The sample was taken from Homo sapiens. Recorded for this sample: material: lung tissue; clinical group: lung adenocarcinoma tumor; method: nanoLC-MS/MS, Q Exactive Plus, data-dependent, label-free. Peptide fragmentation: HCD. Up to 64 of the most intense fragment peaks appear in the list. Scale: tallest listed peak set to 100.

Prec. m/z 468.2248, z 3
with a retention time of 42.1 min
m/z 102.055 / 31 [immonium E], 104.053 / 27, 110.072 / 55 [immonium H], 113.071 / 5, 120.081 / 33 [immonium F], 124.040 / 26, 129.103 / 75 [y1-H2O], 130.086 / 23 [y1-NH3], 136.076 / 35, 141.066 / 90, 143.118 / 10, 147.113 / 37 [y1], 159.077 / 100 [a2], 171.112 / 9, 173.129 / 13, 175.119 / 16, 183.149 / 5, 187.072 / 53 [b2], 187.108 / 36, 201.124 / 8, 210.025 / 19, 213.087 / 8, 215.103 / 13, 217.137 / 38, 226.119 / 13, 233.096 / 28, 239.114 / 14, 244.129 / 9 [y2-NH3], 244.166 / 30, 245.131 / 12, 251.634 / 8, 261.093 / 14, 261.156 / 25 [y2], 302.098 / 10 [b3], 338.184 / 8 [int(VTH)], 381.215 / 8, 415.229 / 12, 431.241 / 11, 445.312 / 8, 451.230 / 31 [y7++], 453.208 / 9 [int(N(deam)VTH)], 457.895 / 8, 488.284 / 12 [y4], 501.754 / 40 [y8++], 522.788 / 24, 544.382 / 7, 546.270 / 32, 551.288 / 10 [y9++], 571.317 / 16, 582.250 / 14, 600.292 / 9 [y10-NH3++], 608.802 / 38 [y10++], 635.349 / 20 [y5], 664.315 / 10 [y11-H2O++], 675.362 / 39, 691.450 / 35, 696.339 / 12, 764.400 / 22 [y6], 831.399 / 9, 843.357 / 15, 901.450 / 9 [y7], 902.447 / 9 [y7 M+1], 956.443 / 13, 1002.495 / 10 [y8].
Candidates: {"GEN(deam)VTHEFNLNK": "99%"}
Formula: C60H91N17O22 | Bonds covered: 9 of 11 | From protein: Integrin alpha-1 (ITGA1, P56199) | Residues: 215-226